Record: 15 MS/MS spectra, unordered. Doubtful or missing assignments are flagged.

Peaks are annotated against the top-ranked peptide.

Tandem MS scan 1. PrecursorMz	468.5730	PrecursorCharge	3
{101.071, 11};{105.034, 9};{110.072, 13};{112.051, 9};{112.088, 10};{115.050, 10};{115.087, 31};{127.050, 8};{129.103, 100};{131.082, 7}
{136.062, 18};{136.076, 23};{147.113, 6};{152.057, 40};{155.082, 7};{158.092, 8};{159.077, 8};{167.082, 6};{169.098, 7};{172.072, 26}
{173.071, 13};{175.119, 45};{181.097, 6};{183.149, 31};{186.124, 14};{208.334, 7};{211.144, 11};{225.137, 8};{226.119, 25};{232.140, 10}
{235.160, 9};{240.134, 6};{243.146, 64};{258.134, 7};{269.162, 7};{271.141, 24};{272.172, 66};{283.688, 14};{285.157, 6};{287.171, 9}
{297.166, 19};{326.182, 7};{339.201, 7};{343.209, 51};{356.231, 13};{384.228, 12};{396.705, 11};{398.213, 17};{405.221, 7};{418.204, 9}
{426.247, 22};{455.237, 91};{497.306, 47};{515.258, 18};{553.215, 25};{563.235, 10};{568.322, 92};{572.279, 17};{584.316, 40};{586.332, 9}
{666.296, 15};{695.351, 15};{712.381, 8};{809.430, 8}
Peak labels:
  175.119 y1+ +R
  343.209 y3+ +PA
  159.077 b2+ +TG
  287.171 b3+ +K
  384.228 b4+ +P
  497.306 b5+ +I
  158.092 y1-NH3+
  326.182 y3-NH3+
  426.247 y4-H3PO4+
  584.316 y6-H3PO4+
  712.381 y7-H3PO4+
  809.430 y8-H3PO4+
  405.221 y8-H3PO4++
  269.162 b3-H2O+
  131.082 a2+
  356.231 a4+
  339.201 int. IPQ
  101.071 imm. Q
  112.088 imm. R-NH3
Putative peptide: TGKPIPQSAT[Phospho]PAR
Reliability: 0.85
Other contenders: TGKPIPQS[Phospho]ATPAR, probability 0.15
Chemical formula: C57H99N18O21P
Taxon: Neurospora crassa
Precursor neutral mass: 1402.697 Da
Order not fixed by the main ion series: T1-G2, P6-T10, P11-A12

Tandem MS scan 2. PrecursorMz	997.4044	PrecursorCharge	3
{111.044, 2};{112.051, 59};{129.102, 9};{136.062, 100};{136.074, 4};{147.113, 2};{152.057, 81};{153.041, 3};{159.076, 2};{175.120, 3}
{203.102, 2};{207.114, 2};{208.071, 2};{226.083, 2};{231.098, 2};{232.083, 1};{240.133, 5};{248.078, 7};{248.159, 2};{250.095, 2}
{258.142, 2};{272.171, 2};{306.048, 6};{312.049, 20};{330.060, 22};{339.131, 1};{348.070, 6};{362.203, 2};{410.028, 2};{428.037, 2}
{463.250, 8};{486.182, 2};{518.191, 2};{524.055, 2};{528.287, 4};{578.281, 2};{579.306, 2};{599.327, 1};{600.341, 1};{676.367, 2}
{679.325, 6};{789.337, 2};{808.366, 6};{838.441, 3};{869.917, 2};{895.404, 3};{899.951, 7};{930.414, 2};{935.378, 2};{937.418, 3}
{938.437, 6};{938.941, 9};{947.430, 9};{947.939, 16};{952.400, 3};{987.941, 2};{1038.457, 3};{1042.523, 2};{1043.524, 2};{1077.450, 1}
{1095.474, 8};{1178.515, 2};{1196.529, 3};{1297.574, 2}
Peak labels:
  147.113 y1+ +K
  248.159 y2+ +T
  362.203 y3+ +N
  463.250 y4+ +T
  578.281 y5+ +D
  679.325 y6+ +T
  808.366 y7+ +E
  937.418 y8+ +E
  1038.457 y9+ +T
  1095.474 y10+ +G
  1196.529 y11+ +T
  1297.574 y12+ +T
  258.142 b2+ +EK
  789.337 b8+
  952.400 b9+ +Y
  129.102 y1-H2O+
  1178.515 y11-H2O+
  240.133 b2-H2O+
  935.378 b9-NH3+
  136.074 imm. Y
Putative peptide: EKGNSDSAYAS[Phospho]ASDTETTGTEETDTNTK
Reliability: 0.40
Other contenders: EKGNSDSAYASAS[Phospho]DTETTGTEETDTNTK, probability 0.25; EKGNSDSAYASASDT[Phospho]ETTGTEETDTNTK, probability 0.15
Taxon: Neurospora crassa
Precursor neutral mass: 2989.191 Da

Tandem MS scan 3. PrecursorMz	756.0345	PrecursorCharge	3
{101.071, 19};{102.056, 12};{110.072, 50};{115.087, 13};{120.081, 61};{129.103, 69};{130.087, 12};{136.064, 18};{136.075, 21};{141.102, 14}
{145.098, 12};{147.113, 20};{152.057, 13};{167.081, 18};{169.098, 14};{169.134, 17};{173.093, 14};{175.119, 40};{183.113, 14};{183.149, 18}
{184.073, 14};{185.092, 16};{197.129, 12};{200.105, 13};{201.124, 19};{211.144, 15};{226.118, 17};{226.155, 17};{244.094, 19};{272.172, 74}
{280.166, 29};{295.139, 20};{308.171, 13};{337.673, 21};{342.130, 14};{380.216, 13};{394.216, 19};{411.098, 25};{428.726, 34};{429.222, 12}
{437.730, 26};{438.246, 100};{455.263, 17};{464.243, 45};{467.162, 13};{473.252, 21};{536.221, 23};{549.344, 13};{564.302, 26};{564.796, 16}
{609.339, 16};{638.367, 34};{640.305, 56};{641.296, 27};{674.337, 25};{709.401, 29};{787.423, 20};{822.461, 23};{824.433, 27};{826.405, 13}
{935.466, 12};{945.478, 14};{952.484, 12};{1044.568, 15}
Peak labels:
  175.119 y1+ +R
  272.172 y2+ +P
  536.221 y4+ +PS[Phospho]
  308.171 b3+ +GLH
  674.337 b7+
  337.673 b7++
  787.423 b8+ +I
  394.216 b8++
  437.730 b9++ +S
  945.478 b10+ +A
  473.252 b10++
  1044.568 b11+ +V
  438.246 y4-H3PO4+
  638.367 y6-H3PO4+
  709.401 y7-H3PO4+
  824.433 y8-H3PO4+
  952.484 y9-H3PO4+
  428.726 b9-H2O++
  464.243 b10-H2O++
  564.302 b12-H2O++
  145.098 int. TA-CO
  173.093 int. TA
  183.113 int. IS-H2O
  183.149 int. LP-CO
  200.105 int. AQ
  201.124 int. IS
  211.144 int. LP
  244.094 int. QD
  101.071 imm. Q
  110.072 imm. H
Putative peptide: GLHASHAISAVTAQDASLPS[Phospho]PR
Reliability: 0.99
Chemical formula: C93H153N30O34P
Taxon: Neurospora crassa
Precursor neutral mass: 2265.082 Da
Order not fixed by the main ion series: G1-H3, A4-A7, T12-L18, P19-S20

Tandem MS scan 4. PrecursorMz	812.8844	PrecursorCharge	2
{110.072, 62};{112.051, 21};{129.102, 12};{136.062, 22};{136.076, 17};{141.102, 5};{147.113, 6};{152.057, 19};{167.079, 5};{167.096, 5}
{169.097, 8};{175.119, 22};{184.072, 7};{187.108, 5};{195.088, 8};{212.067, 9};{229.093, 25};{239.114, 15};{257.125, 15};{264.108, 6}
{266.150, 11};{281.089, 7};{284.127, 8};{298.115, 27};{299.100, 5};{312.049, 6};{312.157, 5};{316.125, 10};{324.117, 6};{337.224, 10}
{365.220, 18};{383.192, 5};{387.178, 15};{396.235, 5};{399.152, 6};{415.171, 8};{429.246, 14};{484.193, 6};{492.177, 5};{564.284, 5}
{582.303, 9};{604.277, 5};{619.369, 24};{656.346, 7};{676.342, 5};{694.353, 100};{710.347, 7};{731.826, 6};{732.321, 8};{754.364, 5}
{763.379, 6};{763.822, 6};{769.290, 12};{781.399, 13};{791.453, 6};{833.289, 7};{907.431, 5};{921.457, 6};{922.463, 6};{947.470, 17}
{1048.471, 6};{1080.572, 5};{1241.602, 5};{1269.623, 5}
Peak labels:
  147.113 y1+ +K
  429.246 y4+ +PNA
  907.431 y8+
  229.093 b2+ +NN
  316.125 b3+ +S
  129.102 y1-H2O+
  212.067 b2-NH3+
  298.115 b3-H2O+
  299.100 b3-NH3+
Putative peptide: NNSISTTPITS[Phospho]PNAK
Reliability: 0.70
Other contenders: NNSISTTPIT[Phospho]SPNAK, probability 0.10
Precursor neutral mass: 1623.754 Da

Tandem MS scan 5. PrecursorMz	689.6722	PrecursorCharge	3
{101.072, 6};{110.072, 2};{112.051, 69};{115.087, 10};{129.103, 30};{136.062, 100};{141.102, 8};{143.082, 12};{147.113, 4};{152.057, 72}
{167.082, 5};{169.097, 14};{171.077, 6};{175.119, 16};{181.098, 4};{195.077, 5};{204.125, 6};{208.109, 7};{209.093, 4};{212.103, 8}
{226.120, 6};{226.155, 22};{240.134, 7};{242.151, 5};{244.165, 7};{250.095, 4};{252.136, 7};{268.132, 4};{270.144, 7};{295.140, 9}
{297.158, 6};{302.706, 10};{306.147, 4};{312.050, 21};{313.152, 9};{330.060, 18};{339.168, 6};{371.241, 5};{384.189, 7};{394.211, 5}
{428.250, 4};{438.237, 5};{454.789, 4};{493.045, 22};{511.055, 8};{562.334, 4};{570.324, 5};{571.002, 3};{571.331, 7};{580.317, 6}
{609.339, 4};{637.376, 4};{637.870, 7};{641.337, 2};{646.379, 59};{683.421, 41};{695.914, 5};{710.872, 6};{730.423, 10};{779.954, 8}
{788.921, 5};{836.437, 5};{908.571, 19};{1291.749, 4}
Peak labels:
  175.119 y1+ +R
  371.241 y3+ +PV
  683.421 y6+ +PSK
  908.571 y8+ +PK
  454.789 y8++
  562.334 y10++ +TN
  1291.749 y12+ +PA
  646.379 y12++
  695.914 y13++ +V
  143.082 b2+ +AA
  637.376 y12-H2O++
  637.870 y12-NH3++
  730.423 y14-H3PO4++
  779.954 y15-H3PO4++
  212.103 b3-H3PO4+
  313.152 b4-H3PO4+
  115.087 a2+
  252.136 int. PAT-H2O
  270.144 int. PAT
  384.189 int. PATN
  609.339 int. PATNPK
Putative peptide: AAS[Phospho]TVS[Phospho]VPATNPKPSKPVR
Reliability: 0.70
Other contenders: AAST[Phospho]VS[Phospho]VPATNPKPSKPVR, probability 0.25
Taxon: Neurospora crassa
Precursor neutral mass: 2065.995 Da

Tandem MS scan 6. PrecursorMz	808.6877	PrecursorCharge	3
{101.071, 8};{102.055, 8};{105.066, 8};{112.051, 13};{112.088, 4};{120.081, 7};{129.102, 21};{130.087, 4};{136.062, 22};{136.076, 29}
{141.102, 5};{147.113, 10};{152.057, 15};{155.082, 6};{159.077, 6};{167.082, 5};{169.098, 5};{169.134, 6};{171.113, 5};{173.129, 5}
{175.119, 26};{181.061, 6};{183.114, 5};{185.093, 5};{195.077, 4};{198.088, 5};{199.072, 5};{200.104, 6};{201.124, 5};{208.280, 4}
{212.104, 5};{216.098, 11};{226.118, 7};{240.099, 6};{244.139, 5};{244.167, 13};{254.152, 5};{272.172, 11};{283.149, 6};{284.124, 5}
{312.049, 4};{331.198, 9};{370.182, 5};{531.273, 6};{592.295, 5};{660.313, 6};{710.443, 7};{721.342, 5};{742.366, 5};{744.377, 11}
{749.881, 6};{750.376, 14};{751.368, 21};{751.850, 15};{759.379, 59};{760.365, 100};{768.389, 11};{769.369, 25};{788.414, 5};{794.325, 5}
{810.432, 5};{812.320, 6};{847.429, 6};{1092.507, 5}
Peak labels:
  147.113 y1+ +K
  331.198 y3+ +PS
  592.295 y6+ +SSS
  721.342 y7+ +E
  1092.507 y10+ +EEI
  244.139 b2+ +RS
  129.102 y1-H2O+
  130.087 y1-NH3+
  101.071 imm. Q
  102.055 imm. E
  112.088 imm. R-NH3
  136.076 imm. Y
Putative peptide: RSSSVSQY[Phospho]ASAQEEIESSSPSK
Reliability: 0.25
Other contenders: RSSS[Phospho]VSQYASAQEEIESSSPSK, probability 0.20; RSS[Phospho]SVSQYASAQEEIESSSPSK, probability 0.20; RSSSVS[Phospho]QYASAQEEIESSSPSK, probability 0.10
Precursor neutral mass: 2423.041 Da

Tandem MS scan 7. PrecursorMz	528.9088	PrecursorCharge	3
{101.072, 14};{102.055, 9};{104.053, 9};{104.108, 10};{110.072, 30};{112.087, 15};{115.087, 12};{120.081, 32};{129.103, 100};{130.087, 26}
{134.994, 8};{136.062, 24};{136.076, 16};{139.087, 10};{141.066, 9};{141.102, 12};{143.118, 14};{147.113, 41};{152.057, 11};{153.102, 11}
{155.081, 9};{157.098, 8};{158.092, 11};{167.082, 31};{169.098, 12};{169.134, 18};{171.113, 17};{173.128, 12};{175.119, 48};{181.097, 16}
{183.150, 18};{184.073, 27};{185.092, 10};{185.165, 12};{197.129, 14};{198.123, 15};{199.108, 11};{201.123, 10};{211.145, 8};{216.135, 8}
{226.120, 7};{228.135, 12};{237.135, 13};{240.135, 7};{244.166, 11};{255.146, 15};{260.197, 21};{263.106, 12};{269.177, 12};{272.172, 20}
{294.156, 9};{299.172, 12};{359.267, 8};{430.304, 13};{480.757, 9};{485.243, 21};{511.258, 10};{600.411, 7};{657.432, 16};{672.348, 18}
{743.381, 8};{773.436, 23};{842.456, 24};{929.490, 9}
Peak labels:
  147.113 y1+ +K
  260.197 y2+ +I
  359.267 y3+ +V
  430.304 y4+ +A
  600.411 y6+ +GL
  657.432 y7+ +G
  129.103 y1-H2O+
  130.087 y1-NH3+
  101.072 a1+
  104.053 imm. M
Putative peptide: QMS[Phospho]NNDGTGGLAVIK
Reliability: 0.65
Other contenders: QMSNNDGT[Phospho]GGLAVIK, probability 0.25
Taxon: Neurospora crassa
Precursor neutral mass: 1583.705 Da

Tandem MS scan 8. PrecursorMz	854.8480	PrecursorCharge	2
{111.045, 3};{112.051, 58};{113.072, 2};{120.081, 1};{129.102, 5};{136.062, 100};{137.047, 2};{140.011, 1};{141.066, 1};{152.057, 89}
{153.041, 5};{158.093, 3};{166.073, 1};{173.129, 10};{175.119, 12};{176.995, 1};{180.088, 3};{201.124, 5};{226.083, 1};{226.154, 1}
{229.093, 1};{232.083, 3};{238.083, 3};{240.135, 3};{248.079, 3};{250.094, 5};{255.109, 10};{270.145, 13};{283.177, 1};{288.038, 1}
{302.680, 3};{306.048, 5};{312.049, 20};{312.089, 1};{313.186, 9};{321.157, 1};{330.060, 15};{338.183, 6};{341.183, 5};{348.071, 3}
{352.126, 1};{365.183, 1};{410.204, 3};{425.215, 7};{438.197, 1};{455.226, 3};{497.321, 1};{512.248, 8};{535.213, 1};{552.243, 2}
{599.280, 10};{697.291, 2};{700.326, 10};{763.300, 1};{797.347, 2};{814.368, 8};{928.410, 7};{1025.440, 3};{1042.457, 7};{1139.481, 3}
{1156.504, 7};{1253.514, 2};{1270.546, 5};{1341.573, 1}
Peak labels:
  175.119 y1+ +R
  338.183 y2+ +Y
  425.215 y3+ +S
  512.248 y4+ +S
  599.280 y5+ +S
  700.326 y6+ +T
  814.368 y7+ +N
  928.410 y8+ +N
  1042.457 y9+ +N
  1156.504 y10+ +N
  1270.546 y11+ +N
  1341.573 y12+ +A
  201.124 b2+ +SL
  158.093 y1-NH3+
  321.157 y2-NH3+
  1025.440 y9-NH3+
  1139.481 y10-NH3+
  1253.514 y11-NH3+
  270.145 b3-H3PO4+
  341.183 b4-H3PO4+
  455.226 b5-H3PO4+
  797.347 b8-H3PO4+
  173.129 a2+
  352.126 int. LS[Phospho]A
Putative peptide: SLS[Phospho]ANNNNNTSSSYR
Reliability: 0.95
Chemical formula: C63H102N23O31P
Taxon: Neurospora crassa
Precursor neutral mass: 1707.681 Da
Order not fixed by the main ion series: S1-L2

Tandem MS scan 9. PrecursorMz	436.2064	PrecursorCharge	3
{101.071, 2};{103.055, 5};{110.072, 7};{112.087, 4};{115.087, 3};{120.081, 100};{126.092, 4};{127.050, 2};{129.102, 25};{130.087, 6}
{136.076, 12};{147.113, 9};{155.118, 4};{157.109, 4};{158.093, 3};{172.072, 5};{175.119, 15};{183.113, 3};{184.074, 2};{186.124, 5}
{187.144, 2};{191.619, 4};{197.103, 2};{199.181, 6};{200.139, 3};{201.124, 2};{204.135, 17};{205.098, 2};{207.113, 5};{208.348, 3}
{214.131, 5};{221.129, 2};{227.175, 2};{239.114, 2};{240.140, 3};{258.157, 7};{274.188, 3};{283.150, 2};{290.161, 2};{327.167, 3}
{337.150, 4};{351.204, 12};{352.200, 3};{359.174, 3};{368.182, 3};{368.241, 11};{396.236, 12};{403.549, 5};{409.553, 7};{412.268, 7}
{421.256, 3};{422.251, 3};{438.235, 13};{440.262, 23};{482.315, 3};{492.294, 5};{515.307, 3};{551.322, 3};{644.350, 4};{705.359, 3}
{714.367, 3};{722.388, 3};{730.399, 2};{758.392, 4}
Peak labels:
  175.119 y1+ +R
  274.188 y2+ +V
  421.256 y3+ +F
  492.294 y4+ +A
  157.109 b2++ +RR
  158.093 y1-NH3+
  191.619 b3-H3PO4++
  359.174 b6-H3PO4++
  403.549 parent-H3PO4+++
  112.087 imm. R-NH3
  120.081 imm. F
  136.076 imm. Y
Putative peptide: RRS[Phospho]YGDAFVR
Reliability: 0.90
Other contenders: RRSY[Phospho]GDAFVR, probability 0.05
Chemical formula: C53H84N19O18P
Taxon: Neurospora crassa
Precursor neutral mass: 1305.597 Da
Order not fixed by the main ion series: S3-D6

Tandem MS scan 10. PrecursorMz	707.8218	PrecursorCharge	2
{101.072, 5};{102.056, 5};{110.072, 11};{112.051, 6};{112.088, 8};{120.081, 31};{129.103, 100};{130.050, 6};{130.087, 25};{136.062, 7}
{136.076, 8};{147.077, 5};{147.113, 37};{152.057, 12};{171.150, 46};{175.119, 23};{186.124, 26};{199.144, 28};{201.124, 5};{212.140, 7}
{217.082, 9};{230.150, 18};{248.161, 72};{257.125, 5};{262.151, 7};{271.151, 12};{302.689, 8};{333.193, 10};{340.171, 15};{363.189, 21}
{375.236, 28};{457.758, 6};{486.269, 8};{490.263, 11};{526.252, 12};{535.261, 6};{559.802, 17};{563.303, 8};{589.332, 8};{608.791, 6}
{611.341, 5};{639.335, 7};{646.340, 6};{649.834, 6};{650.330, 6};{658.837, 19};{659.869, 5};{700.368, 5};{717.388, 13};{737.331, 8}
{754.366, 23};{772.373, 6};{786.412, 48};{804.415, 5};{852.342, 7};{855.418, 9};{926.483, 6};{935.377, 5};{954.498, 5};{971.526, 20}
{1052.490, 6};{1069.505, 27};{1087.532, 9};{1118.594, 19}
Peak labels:
  147.113 y1+ +K
  248.161 y2+ +T
  363.189 y3+ +D
  563.303 y5+ +TV
  271.151 b2+ +RN
  852.342 b6+
  129.103 y1-H2O+
  130.087 y1-NH3+
  230.150 y2-H2O+
  340.171 b3-H3PO4+
  526.252 b4-H3PO4+
  639.335 b5-H3PO4+
  754.366 b6-H3PO4+
  855.418 b7-H3PO4+
  935.377 b7-H2O+
  1069.505 b9-H3PO4+
  535.261 b9-H3PO4++
  658.837 parent-H3PO4++
  112.088 imm. R-NH3
Putative peptide: RNS[Phospho]WIDTVDTK
Reliability: 0.99
Chemical formula: C57H92N17O23P
Taxon: Neurospora crassa
Precursor neutral mass: 1413.629 Da
Order not fixed by the main ion series: R1-N2, S3-D6, T7-V8

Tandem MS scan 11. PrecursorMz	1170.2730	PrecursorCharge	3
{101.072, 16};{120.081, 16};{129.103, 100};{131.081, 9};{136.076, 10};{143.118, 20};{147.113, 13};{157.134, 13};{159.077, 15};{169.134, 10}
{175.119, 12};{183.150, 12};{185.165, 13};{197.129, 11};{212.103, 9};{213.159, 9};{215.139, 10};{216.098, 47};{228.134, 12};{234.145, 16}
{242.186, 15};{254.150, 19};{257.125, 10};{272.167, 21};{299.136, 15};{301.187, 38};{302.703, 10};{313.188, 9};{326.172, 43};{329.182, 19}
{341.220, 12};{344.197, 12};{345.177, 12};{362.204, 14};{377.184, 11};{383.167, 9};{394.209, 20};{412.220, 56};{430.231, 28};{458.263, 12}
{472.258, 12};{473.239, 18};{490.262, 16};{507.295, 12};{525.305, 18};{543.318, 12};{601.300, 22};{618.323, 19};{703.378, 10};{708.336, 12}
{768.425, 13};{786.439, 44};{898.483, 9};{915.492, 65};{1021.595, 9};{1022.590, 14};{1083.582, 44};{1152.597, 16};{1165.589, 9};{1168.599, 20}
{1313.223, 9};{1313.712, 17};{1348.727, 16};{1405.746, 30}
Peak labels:
  147.113 y1+ +K
  234.145 y2+ +S
  362.204 y3+ +Q
  490.262 y4+ +Q
  618.323 y5+ +Q
  915.492 y8+ +PSI
  1083.582 y10+ +PA
  159.077 b2+ +SA
  216.098 b3+ +G
  329.182 b4+ +I
  430.231 b5+ +T
  543.318 b6+ +I
  786.439 b8+ +KD
  1168.599 b12+
  129.103 y1-H2O+
  344.197 y3-H2O+
  345.177 y3-NH3+
  473.239 y4-NH3+
  601.300 y5-NH3+
  1152.597 y11-H3PO4+
  1348.727 y13-H3PO4+
  1405.746 y14-H3PO4+
  703.378 y14-H3PO4++
  412.220 b5-H2O+
  525.305 b6-H2O+
  768.425 b8-H2O+
  131.081 a2+
  301.187 a4+
  169.134 int. PV-CO
  197.129 int. PV
  212.103 int. PN
  215.139 int. IT
  242.186 int. IK
  254.150 int. GPV
  257.125 int. QQ
  326.172 int. PLD
  383.167 int. PNGN
  458.263 int. TIKD
  101.072 imm. Q
Putative peptide: SAGITIKDPNGNPLDLSAIKGPVS[Phospho]PAPSIQQQSK
Reliability: 0.99
Chemical formula: C149H251N42O53P
Taxon: Neurospora crassa
Precursor neutral mass: 3507.797 Da
Order not fixed by the main ion series: S1-A2, K7-D8, P9-N12, P13-S24, P25-A26, P27-I29

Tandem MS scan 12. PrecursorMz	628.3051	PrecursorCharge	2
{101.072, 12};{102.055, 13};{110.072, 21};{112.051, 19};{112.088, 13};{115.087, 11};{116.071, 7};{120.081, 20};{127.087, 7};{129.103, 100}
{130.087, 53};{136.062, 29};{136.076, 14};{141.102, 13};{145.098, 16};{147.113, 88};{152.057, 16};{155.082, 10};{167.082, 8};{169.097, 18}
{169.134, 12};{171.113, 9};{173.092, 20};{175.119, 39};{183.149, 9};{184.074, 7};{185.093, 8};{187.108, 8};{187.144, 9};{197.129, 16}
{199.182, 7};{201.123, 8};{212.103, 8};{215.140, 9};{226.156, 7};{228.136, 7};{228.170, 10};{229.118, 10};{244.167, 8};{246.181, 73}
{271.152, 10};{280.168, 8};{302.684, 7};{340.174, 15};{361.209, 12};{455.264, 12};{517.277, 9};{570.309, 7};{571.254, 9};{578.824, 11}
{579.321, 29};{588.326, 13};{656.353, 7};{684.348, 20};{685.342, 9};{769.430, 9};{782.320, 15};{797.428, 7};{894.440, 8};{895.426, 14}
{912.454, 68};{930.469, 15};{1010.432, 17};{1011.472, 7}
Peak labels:
  147.113 y1+ +K
  246.181 y2+ +V
  361.209 y3+ +D
  271.152 b2+ +RN
  782.320 b7+
  1010.432 b9+ +LD
  129.103 y1-H2O+
  130.087 y1-NH3+
  228.170 y2-H2O+
  340.174 b3-H3PO4+
  571.254 b6-H3PO4+
  684.348 b7-H3PO4+
  797.428 b8-H3PO4+
  912.454 b9-H3PO4+
  579.321 parent-H3PO4++
  112.088 imm. R-NH3
Putative peptide: RNS[Phospho]SSGLLDVK
Reliability: 0.65
Other contenders: RNSS[Phospho]SGLLDVK, probability 0.20; RNSSS[Phospho]GLLDVK, probability 0.15
Taxon: Neurospora crassa
Precursor neutral mass: 1254.596 Da

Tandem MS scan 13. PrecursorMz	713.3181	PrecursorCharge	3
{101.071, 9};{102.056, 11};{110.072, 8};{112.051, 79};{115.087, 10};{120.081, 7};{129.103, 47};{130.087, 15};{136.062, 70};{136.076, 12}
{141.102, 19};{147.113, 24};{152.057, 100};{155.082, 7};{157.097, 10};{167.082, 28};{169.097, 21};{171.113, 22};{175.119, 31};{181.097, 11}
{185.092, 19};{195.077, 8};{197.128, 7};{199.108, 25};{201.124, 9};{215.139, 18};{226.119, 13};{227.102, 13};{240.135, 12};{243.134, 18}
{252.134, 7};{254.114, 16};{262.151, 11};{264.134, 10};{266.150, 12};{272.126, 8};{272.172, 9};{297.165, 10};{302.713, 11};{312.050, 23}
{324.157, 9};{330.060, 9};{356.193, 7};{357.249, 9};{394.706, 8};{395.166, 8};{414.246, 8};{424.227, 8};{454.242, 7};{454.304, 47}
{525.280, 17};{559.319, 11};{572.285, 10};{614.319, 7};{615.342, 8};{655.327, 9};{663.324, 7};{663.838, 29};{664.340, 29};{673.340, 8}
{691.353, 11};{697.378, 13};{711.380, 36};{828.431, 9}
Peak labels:
  147.113 y1+ +K
  357.249 y3+ +PI
  454.304 y4+ +P
  828.431 y7+ +MNE
  199.108 b2+ +TP
  129.103 y1-H2O+
  130.087 y1-NH3+
  181.097 b2-H2O+
  424.227 b4-H2O+
  525.280 b5-H3PO4+
  395.166 b7-H3PO4++
  171.113 a2+
  101.071 imm. Q
  102.056 imm. E
Putative peptide: TPSRT[Phospho]PS[Phospho]PPTQMNEPPIK
Reliability: 0.30
Other contenders: T[Phospho]PSRTPS[Phospho]PPTQMNEPPIK, probability 0.25; TPS[Phospho]RTPS[Phospho]PPTQMNEPPIK, probability 0.25
Taxon: Neurospora crassa
Precursor neutral mass: 2136.932 Da

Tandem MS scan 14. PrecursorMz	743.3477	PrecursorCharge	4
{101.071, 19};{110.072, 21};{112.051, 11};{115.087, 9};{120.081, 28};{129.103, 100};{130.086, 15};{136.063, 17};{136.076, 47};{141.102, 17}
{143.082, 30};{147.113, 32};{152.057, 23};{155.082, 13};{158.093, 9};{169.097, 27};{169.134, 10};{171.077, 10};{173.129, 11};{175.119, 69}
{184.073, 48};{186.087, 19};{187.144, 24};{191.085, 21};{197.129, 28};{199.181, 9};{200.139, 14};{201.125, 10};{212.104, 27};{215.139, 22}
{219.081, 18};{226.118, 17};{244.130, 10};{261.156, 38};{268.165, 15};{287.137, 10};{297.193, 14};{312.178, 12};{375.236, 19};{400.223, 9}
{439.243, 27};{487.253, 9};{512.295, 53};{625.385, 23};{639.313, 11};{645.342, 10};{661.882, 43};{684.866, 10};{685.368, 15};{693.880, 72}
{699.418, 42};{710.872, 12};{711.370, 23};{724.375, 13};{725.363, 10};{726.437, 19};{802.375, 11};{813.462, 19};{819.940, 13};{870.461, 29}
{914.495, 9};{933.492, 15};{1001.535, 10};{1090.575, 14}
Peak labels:
  175.119 y1+ +R
  312.178 y2+ +H
  512.295 y4+ +SL
  625.385 y5+ +I
  726.437 y6+ +T
  813.462 y7+ +S
  914.495 y8+ +T
  1001.535 y9+ +S
  870.461 y15++
  215.139 b2+ +LT
  400.223 b4+ +AN
  158.093 y1-NH3+
  933.492 y17-H3PO4++
  197.129 b2-H2O+
  268.165 b3-H2O+
  187.144 a2+
  186.087 int. AGG
  287.137 int. TAN
  101.071 imm. Q
  110.072 imm. H
  136.076 imm. Y
Putative peptide: LTANLT[Phospho]AGGGAGS[Phospho]PPRQPYSTSTISLHR
Reliability: 0.90
Chemical formula: C120H198N38O46P2
Taxon: Neurospora crassa
Precursor neutral mass: 2969.362 Da
Order not fixed by the main ion series: L1-T2, A3-N4, L5-S13, P14-Y19, S25-L26

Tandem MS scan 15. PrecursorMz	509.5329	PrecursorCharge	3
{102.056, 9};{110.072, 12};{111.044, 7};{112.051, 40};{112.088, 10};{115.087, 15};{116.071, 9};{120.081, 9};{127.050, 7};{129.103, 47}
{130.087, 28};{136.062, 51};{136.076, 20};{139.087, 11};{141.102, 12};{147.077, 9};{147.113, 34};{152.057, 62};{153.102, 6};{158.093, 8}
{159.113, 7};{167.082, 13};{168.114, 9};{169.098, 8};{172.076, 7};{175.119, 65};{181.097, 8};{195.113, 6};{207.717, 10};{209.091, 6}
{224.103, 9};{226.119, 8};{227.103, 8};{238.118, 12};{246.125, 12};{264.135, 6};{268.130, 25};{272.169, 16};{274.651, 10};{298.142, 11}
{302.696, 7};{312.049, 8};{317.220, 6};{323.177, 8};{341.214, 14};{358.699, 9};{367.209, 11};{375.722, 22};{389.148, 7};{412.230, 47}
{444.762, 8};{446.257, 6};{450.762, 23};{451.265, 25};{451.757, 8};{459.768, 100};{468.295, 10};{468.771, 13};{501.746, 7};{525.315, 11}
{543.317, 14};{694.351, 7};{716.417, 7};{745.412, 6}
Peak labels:
  147.113 y1+ +K
  317.220 y3+ +AV
  159.113 y3++
  446.257 y4+ +E
  543.317 y5+ +P
  129.103 y1-H2O+
  130.087 y1-NH3+
  127.050 b2-H3PO4+
  389.148 b4-H3PO4+
  102.056 imm. E
  120.081 imm. F
Putative peptide: GS[Phospho]FDKSS[Phospho]DPEAVK
Reliability: 0.45
Other contenders: GS[Phospho]FDKS[Phospho]SDPEAVK, probability 0.35; GSFDKS[Phospho]S[Phospho]DPEAVK, probability 0.10
Taxon: Neurospora crassa
Precursor neutral mass: 1525.577 Da

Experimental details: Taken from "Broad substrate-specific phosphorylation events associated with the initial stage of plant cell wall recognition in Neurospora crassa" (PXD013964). Material from Neurospora crassa was analysed. Enzyme used for proteolysis: trypsin. The data come from Q Exactive.